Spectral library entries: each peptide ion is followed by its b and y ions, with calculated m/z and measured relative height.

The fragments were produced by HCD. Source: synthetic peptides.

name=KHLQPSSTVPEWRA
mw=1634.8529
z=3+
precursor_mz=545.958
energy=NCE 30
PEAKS
246.156 : 1 "y2" / 266.161 : 2 "b2" / 302.682 : 1 "b5²⁺" / 329.669 : 50 "y5²⁺" / 346.198 : 4 "b6²⁺" / 379.203 : 3 "y6²⁺" / 389.714 : 1 "b7²⁺" / 432.235 : 17 "y3" / 440.238 : 8 "b8²⁺" / 473.243 : 1 "y8²⁺" /
489.772 : 5 "b9²⁺" / 507.304 : 6 "b4" / 561.278 : 8 "y4" / 565.285 : 1 "y10²⁺" / 604.357 : 1 "b5" / 658.331 : 100 "y5" / 691.389 : 2 "b6" / 757.399 : 4 "y6" / 778.421 : 2 "b7" / 858.447 : 2 "y7" /
879.468 : 16 "b8" / 945.479 : 3 "y8" / 978.537 : 8 "b9" / 1032.511 : 1 "y9"

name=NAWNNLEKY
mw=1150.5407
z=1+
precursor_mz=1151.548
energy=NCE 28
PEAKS
186.087 : 6 "b2" / 310.176 : 23 "y2" / 372.167 : 46 "b3" / 439.219 : 13 "y3" / 486.210 : 32 "b4" / 552.303 : 20 "y4" / 600.253 : 58 "b5" / 666.346 : 42 "y5" / 713.337 : 100 "b6" / 780.389 : 66 "y6" /
842.379 : 50 "b7" / 966.468 : 54 "y7" / 1037.505 : 18 "y8"

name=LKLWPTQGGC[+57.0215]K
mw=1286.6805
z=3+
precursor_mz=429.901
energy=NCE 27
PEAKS
147.113 : 8 "y1" / 182.586 : 1 "y3²⁺" / 211.097 : 2 "y4²⁺" / 242.186 : 19 "b2" / 271.178 : 5 "b4²⁺" / 275.126 : 3 "y5²⁺" / 307.143 : 8 "y2" / 319.705 : 9 "b5²⁺" / 325.650 : 1 "y6²⁺" / 355.270 : 11 "b3" /
364.165 : 11 "y3" / 370.229 : 8 "b6²⁺" / 374.176 : 41 "y7²⁺" / 421.186 : 100 "y4" / 434.258 : 2 "b7²⁺" / 467.216 : 7 "y8²⁺" / 541.350 : 25 "b4" / 549.245 : 43 "y5" / 571.295 : 4 "b10²⁺" / 587.805 : 10 "y10²⁺" /
638.402 : 2 "b5" / 650.293 : 23 "y6" / 739.450 : 4 "b6" / 747.345 : 22 "y7" / 933.425 : 2 "y8" / 1046.509 : 1 "y9"

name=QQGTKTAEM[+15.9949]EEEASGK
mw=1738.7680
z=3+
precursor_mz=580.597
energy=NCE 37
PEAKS
147.113 : 42 "y1" / 204.134 : 84 "y2" / 257.124 : 11 "b2" / 291.166 : 100 "y3" / 362.203 : 78 "y4" / 491.246 : 64 "y5" / 620.289 : 73 "y6" / 663.298 : 17 "y12²⁺" / 713.822 : 8 "y13²⁺" / 742.333 : 16 "y14²⁺" /
749.331 : 65 "y7" / 797.339 : 3 "b15²⁺" / 896.367 : 27 "y8" / 1025.409 : 14 "y9" / 1096.446 : 12 "y10" / 1197.494 : 20 "y11"

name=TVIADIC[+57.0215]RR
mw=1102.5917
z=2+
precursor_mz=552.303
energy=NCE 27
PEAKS
175.119 : 100 "y1" / 201.123 : 86 "b2" / 302.671 : 98 "y4²⁺" / 314.207 : 13 "b3" / 395.703 : 13 "y6²⁺" / 452.245 : 35 "y7²⁺" / 500.271 : 22 "b5" / 501.779 : 14 "y8²⁺" / 604.335 : 35 "y4" / 790.399 : 25 "y6" /
903.483 : 13 "y7" / 929.487 : 15 "b8"

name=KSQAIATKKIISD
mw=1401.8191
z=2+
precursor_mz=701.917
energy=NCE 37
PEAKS
134.045 : 9 "y1" / 216.134 : 38 "b2" / 221.077 : 71 "y2" / 334.161 : 24 "y3" / 344.193 : 22 "b3" / 415.230 : 35 "b4" / 478.798 : 69 "b9²⁺" / 528.314 : 45 "b5" / 535.340 : 100 "b10²⁺" / 575.340 : 43 "y5" /
591.882 : 58 "b11²⁺" / 599.351 : 31 "b6" / 635.398 : 22 "b12²⁺" / 700.399 : 25 "b7" / 703.435 : 18 "y6" / 804.483 : 16 "y7" / 828.494 : 79 "b8" / 875.520 : 29 "y8" / 956.589 : 27 "b9" / 988.604 : 21 "y9" /
1059.641 : 15 "y10" / 1069.673 : 21 "b10"

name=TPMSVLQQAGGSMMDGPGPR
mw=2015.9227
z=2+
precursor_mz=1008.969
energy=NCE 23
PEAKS
175.119 : 17 "y1" / 483.267 : 51 "y5" / 516.249 : 38 "b5" / 629.333 : 26 "b6" / 757.391 : 41 "b7" / 885.450 : 59 "b8" / 956.487 : 72 "b9" / 1004.429 : 47 "y10" / 1061.450 : 100 "y11" / 1132.487 : 74 "y12" /
1260.546 : 63 "y13" / 1388.604 : 44 "y14" / 1501.689 : 20 "y15"